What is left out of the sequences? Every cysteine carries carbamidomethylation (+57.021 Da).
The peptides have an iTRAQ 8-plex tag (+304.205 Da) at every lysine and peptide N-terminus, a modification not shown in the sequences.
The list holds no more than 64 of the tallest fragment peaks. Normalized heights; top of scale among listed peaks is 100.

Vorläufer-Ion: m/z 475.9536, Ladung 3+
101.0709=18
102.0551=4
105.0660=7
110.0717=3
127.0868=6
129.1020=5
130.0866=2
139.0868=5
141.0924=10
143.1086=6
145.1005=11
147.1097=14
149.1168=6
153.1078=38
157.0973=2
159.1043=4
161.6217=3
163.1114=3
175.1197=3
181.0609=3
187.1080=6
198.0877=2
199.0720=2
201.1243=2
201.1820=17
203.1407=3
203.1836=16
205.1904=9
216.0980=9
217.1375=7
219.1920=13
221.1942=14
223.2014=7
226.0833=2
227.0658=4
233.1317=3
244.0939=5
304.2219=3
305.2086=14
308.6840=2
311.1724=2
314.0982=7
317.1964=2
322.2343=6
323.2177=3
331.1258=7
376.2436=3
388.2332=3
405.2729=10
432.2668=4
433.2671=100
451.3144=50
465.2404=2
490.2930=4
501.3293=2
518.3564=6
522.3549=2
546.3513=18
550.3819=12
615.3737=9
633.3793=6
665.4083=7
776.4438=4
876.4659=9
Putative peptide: QISQDVK
Posterior probability: 99%
Elemental formula: C48[13C]14H108N16[15N]2O19 | Calculated mass: 1424.8449 Da | Error: -4.1 ppm | Explained intensity: 48% | Organism: Capra hircus | Neutral mass: 1424.839 Da | Residues the ladder does not order: none
Peaks accounted for: imm(Q) (101.0709), internal SQ-H2O (198.0877), internal SQ (216.0980), tag ion (305.2086), y4-H2O 2+ (388.2332), a1 (405.2729), b1 (433.2671), y1 (451.3144), a2 (518.3564), b2 (546.3513), y2 (550.3819), b3-H2O (615.3737), b3 (633.3793), y3 (665.4083), y4-NH3 (776.4438), b5 (876.4659)

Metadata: The analysed material came from Capra hircus. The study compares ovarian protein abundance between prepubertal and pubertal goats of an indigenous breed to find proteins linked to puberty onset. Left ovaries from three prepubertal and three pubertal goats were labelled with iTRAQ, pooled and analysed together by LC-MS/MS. Sample details: strain: Anhui white goat; material: ovary; itraq mix: prepubertal and pubertal ovaries. The protease here was trypsin. Spectra were acquired on Q Exactive HF.